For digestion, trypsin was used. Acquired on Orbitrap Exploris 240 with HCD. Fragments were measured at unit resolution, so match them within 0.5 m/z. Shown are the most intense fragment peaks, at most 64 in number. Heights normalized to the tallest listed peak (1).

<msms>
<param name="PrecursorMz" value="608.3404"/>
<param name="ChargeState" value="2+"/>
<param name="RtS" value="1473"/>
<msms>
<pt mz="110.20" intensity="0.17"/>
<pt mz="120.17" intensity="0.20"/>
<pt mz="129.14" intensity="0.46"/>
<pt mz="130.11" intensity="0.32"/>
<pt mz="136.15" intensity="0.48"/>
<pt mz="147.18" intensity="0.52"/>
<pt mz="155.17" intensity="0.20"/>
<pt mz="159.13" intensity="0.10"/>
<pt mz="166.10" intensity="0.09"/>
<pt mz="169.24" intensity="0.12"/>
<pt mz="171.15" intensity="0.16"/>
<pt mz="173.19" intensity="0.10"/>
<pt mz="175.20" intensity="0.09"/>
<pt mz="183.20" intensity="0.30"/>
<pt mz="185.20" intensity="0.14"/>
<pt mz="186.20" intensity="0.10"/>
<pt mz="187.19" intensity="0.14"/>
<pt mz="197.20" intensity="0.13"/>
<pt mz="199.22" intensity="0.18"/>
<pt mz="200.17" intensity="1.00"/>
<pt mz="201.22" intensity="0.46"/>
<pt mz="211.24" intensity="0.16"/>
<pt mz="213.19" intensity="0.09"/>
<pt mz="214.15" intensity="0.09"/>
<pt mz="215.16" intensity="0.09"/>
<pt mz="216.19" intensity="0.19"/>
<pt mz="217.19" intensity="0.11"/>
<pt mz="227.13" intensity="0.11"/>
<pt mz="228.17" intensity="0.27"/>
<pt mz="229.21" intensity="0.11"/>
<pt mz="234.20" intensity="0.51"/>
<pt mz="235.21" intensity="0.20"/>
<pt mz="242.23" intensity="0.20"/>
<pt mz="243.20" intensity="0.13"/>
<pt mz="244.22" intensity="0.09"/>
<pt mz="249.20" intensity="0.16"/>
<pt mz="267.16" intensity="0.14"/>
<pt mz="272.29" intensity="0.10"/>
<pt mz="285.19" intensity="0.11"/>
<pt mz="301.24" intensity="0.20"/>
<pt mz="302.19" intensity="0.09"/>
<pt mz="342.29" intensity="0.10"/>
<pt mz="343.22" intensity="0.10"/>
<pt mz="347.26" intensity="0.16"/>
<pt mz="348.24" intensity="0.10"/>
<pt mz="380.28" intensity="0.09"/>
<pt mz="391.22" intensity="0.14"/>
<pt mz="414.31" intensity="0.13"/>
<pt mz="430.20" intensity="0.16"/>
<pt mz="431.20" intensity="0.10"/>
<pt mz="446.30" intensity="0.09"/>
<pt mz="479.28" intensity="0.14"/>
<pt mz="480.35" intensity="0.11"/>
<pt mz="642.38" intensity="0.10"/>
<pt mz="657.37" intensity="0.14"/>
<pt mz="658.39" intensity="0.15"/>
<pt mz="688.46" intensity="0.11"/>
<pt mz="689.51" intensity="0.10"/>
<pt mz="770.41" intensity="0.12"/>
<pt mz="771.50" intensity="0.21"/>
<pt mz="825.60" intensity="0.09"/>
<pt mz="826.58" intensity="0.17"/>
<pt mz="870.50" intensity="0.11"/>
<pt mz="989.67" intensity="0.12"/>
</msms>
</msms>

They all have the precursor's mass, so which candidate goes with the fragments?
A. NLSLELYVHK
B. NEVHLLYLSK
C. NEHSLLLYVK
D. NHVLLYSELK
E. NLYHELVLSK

E (NLYHELVLSK). Matched b and y ions per candidate: 2 for A, 6 for B, 3 for C, 2 for D and 10 for E.

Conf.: 99%
Fragment matches: y1 (147.18), y2 (234.20), y3 (347.26), y4 (446.30), y6 (688.46), y7 (825.60), b2 (228.17), b3 (391.22), b5 (657.37), b6 (770.41), y1-18 (129.14), y2-18 (216.19), b2-17 (211.24), a2 (200.17), imm(H) (110.20), imm(Y) (136.15)